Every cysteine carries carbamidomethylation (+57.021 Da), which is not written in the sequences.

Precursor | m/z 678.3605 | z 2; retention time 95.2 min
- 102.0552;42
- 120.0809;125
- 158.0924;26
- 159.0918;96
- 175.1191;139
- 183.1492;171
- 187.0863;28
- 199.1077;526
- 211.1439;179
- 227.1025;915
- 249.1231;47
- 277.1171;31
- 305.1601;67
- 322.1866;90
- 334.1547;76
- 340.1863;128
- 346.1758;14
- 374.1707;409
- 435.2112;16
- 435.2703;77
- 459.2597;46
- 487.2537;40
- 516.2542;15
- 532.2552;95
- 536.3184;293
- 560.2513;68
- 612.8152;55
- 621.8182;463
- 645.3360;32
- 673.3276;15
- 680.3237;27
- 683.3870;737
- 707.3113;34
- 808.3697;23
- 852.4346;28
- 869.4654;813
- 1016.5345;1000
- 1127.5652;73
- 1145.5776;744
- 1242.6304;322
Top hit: IPEFWFTIFR (0.99)
Modified residues: none
Mass error: -0.7 ppm
Cleavages seen: 9 of 9
Organism: Homo sapiens
Residues whose order the peaks leave open: none
Explained peaks: 102.0552 (immonium E); 120.0809 (immonium F); 158.0924 (y1-NH3); 159.0918 (immonium W); 175.1191 (y1); 183.1492 (a2); 199.1077 (internal PE-CO); 211.1439 (b2); 227.1025 (internal PE); 249.1231 (internal FT); 277.1171 (internal EF); 305.1601 (y2-NH3); 322.1866 (y2); 334.1547 (internal FW); 340.1863 (b3); 374.1707 (internal PEF); 435.2703 (y3); 459.2597 (a4); 487.2537 (b4); 536.3184 (y4); 560.2513 (internal PEFW); 612.8152 (y9-H2O^2); 621.8182 (y9^2); 645.3360 (a5); 673.3276 (b5); 683.3870 (y5); 808.3697 (internal PEFWFT); 852.4346 (y6-NH3); 869.4654 (y6); 1016.5345 (y7); 1127.5652 (y8-H2O); 1145.5776 (y8); 1242.6304 (y9)

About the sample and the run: Sample from Homo sapiens. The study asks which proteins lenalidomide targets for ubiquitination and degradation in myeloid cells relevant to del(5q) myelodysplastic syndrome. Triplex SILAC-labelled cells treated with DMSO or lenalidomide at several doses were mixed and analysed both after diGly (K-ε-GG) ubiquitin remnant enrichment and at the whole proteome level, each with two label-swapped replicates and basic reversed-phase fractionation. Conditions of this sample: extract: diGly (K-epsilon-GG) ubiquitin remnant enrichment; method: triplex SILAC (light/medium/heavy), basic reversed-phase fractionation, Q Exactive; silac mix: light DMSO, medium lenalidomide 1 uM, heavy lenalidomide 10 uM; fraction: 5. How were the ions fragmented? By HCD.